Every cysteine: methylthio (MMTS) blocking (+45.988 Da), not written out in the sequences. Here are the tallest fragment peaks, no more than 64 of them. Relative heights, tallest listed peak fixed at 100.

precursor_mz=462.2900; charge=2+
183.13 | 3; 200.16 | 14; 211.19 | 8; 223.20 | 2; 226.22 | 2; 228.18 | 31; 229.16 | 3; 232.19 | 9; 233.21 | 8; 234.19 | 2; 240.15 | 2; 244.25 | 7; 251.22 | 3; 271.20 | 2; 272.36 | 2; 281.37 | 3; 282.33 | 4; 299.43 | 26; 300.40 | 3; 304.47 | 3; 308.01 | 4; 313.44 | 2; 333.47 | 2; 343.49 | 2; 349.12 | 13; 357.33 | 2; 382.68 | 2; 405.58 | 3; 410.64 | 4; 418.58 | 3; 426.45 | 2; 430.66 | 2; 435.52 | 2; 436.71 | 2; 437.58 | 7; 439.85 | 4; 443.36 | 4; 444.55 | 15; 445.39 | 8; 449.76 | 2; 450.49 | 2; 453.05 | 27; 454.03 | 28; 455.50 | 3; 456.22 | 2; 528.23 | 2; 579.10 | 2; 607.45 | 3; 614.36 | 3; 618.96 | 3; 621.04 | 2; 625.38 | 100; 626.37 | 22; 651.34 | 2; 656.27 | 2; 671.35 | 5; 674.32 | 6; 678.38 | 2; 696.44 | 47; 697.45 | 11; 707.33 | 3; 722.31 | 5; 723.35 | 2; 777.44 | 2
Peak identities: 528.23 = y5 | 625.38 = y6 +P | 696.44 = y7 +A | 349.12 = y7++ | 228.18 = b2 +NL | 299.43 = b3 +A | 211.19 = b2-NH3 | 200.16 = a2 | 626.37 = y6 13C | 697.45 = y7 13C
Putative peptide: NLAPGKPVK
Assignment confidence: fairly high, 90%
Alternative assignments: -
Modified residues: none; Formula: C42H74N12O11; Theoretical neutral mass: 922.5600 Da; Explained intensity: 55%; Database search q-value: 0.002; Precursor neutral mass: 922.565 Da; Order taken from the database: N1-L2, G5-K9

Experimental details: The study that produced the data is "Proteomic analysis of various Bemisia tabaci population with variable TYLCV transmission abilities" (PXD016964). The sample analysed here came from Bemisia tabaci. Sample conditions: material: whole adult insects; medium: cotton seedlings. Proteolytic enzyme: trypsin. Acquired on LTQ Orbitrap Velos. The fragment scans are low resolution (about ±0.5 m/z).